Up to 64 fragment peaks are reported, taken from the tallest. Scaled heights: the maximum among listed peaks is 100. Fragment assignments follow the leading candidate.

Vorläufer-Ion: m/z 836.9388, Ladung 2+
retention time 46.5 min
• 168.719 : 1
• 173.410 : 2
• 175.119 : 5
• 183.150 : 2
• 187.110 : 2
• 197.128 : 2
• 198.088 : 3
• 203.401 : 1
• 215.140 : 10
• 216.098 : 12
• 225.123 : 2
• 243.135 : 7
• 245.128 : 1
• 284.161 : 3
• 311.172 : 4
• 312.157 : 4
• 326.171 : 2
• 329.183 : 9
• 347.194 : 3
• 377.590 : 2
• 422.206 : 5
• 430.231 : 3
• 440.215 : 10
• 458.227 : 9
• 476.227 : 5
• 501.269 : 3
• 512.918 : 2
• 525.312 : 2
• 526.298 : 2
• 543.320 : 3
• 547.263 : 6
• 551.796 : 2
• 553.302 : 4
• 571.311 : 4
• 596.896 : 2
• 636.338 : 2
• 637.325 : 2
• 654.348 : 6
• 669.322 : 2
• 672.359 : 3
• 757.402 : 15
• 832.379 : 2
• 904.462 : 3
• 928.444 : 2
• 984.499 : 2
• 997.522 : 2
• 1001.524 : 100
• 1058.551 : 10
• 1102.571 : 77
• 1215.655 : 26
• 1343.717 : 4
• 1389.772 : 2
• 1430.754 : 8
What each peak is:
175.119  y1
198.088  internal-SQ-H2O
215.140  a2
216.098  internal-SQ
225.123  b2-H2O
243.135  b2
245.128  internal-PF
311.172  internal-LSQ-H2O
312.157  b3-H2O
329.183  internal-LSQ
430.231  a4
440.215  b4-H2O
458.227  b4
476.227  y3
501.269  y8++
543.320  a5
547.263  y4
553.302  b5-H2O
571.311  b5
654.348  b6-H2O
672.359  b6
757.402  y6
984.499  y8-NH3
1001.524  y8
1102.571  y9
1215.655  y10
1343.717  y11
1430.754  y12
Top hit: ELSQITPFPIAWDR
Confidence: confident
Modified residues: none
Monoisotopic mass: 1671.8621 Da
Explained intensity: 85%
Organism: Ferrimicrobium acidiphilum
Residues whose order the peaks leave open: E1-L2, P7-F8, P9-I10, W12-D13

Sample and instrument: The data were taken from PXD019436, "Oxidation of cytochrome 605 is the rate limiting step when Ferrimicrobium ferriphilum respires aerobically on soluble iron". Species of origin: Ferrimicrobium acidiphilum DSM 19497. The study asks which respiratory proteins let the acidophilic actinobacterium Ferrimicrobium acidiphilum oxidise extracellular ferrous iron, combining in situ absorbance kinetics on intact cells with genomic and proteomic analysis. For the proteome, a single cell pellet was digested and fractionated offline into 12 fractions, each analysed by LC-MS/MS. Experimental condition: strain: DSM 19497; material: cells. Protein cleavage by trypsin. Instrument and fragmentation method: Orbitrap Fusion, HCD.